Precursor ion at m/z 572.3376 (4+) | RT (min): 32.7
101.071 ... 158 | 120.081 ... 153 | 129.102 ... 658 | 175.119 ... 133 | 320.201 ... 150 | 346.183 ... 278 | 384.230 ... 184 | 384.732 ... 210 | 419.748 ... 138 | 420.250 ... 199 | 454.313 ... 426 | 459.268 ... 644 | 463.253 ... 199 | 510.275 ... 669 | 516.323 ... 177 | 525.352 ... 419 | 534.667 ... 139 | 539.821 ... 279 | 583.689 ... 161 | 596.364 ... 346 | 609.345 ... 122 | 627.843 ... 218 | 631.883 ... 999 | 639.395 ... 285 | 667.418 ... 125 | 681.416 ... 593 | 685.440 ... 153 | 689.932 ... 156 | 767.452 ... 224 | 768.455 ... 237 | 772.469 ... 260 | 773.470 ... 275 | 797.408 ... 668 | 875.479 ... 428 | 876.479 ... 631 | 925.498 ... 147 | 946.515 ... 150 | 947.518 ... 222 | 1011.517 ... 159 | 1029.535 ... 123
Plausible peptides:
1. ARRPELLLELAVKGMVPHTR, probable
PTMs: none | Formula: C101H176N32O26S | Theoretical neutral mass: 2285.3154 Da | Precursor error: +2.6 ppm | Share of listed intensity explained: 36% | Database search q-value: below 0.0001 | Protein: Large ribosomal subunit protein uL13 (rplM, B2URH4) | Location: 94-113 | Order not shown by the fragments: A1-E9, P17-T19
Assignments:
101.071 ... 158 ? | 120.081 ... 153 ? | 129.102 ... 658 ? | 175.119 ... 133 y1 | 320.201 ... 150 ? | 346.183 ... 278 ? | 384.230 ... 184 ? | 384.732 ... 210 ? | 419.748 ... 138 ? | 420.250 ... 199 ? | 454.313 ... 426 ? | 459.268 ... 644 ? | 463.253 ... 199 y8^2 | 510.275 ... 669 y4 | 516.323 ... 177 b14^3 | 525.352 ... 419 ? | 534.667 ... 139 ? | 539.821 ... 279 b9^2 | 583.689 ... 161 ? | 596.364 ... 346 b10^2 | 609.345 ... 122 y5 | 627.843 ... 218 ? | 631.883 ... 999 b11^2 | 639.395 ... 285 ? | 667.418 ... 125 ? | 681.416 ... 593 b12^2 | 685.440 ... 153 ? | 689.932 ... 156 ? | 767.452 ... 224 ? | 768.455 ... 237 ? | 772.469 ... 260 ? | 773.470 ... 275 ? | 797.408 ... 668 y7 | 875.479 ... 428 ? | 876.479 ... 631 ? | 925.498 ... 147 y8 | 946.515 ... 150 ? | 947.518 ... 222 ? | 1011.517 ... 159 ? | 1029.535 ... 123 ?
Likely interfering peptide: RALLANQACSLILNGR/3 at m/z 571.66, with 346.18 -> y3, 454.31 -> b4, 459.27 -> y4, 525.35 -> b5, 639.40 -> b6, 767.45 -> b7, 772.47 -> y7, 875.48 -> y8, 946.52 -> y9

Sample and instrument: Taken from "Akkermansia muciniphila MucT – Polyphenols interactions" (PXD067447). Species of origin: Akkermansia muciniphila ATCC BAA-835. Recorded for this sample: strain: MucT (ATCC BAA-835); material: cells; medium: basal medium; treatment: vehicle control; time: 21 h. Digestion was done with trypsin. The instrument was Orbitrap Exploris 480, and the fragmentation method was HCD.